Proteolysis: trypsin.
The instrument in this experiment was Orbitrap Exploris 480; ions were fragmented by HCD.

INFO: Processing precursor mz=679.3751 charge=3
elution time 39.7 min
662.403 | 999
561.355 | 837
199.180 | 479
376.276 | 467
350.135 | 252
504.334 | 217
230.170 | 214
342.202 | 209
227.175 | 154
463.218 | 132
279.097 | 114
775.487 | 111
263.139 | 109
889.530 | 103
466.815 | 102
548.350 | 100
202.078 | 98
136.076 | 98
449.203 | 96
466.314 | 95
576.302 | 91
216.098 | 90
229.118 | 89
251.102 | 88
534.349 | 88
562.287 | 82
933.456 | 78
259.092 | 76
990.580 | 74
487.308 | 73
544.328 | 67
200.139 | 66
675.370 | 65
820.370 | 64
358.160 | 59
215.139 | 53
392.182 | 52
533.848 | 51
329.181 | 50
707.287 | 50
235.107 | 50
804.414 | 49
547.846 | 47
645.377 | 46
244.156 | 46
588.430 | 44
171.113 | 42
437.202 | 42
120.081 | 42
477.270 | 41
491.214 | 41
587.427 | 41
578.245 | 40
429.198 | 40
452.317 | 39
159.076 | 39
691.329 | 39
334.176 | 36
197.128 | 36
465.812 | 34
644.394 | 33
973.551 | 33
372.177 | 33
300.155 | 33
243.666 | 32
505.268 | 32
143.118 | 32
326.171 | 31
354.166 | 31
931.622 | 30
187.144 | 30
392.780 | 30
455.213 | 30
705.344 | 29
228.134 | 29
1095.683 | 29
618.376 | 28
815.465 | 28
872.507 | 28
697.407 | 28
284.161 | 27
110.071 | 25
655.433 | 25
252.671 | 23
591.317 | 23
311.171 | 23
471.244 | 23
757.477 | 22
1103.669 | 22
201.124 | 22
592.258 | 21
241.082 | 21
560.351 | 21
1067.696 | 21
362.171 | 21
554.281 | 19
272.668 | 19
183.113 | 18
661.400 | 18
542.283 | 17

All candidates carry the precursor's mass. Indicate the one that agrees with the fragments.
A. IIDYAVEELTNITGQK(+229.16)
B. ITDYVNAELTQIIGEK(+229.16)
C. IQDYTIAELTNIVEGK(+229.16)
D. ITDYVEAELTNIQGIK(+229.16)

The answer is IIDYAVEELTNITGQK(+229.16), option A.

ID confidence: 99%
Fragment matches: 136.08 imm Y; 143.12 internal AV-CO; 159.08 internal TG; 171.11 internal AV; 187.14 internal LT-CO; 197.13 internal LT-H2O; 199.18 a2; 200.14 internal NI-CO; 201.12 internal ID-CO; 215.14 internal LT; 216.10 internal TN; 227.18 b2; 228.13 internal NI; 229.12 internal ID; 230.17 intact tag; 235.11 internal YA; 241.08 internal EE-H2O; 244.16 y2-NH3++; 251.10 internal DY-CO; 252.67 y2++; 259.09 internal EE; 272.67 y3-NH3++; 279.10 internal DY; 300.16 internal AVE; 311.17 internal LTN-H2O; 329.18 internal LTN; 334.18 internal YAV; 342.20 b3; 350.14 internal DYA; 354.17 internal EEL-H2O; 358.16 internal VEE; 372.18 internal EEL; 376.28 y1; 392.18 internal IDY; 429.20 internal AVEE; 449.20 internal DYAV; 463.22 internal IDYA; 471.24 internal VEEL; 477.27 a4; 487.31 y2-NH3; 504.33 y2; 505.27 b4; 544.33 y3-NH3; 561.36 y3; 576.30 b5; 644.39 y4-H2O; 645.38 y4-NH3; 662.40 y4; 675.37 b6; 757.48 y5-H2O; 775.49 y5; 804.41 b7; 872.51 y6-NH3; 889.53 y6; 933.46 b8; 973.55 y7-NH3; 990.58 y7; 1103.67 y8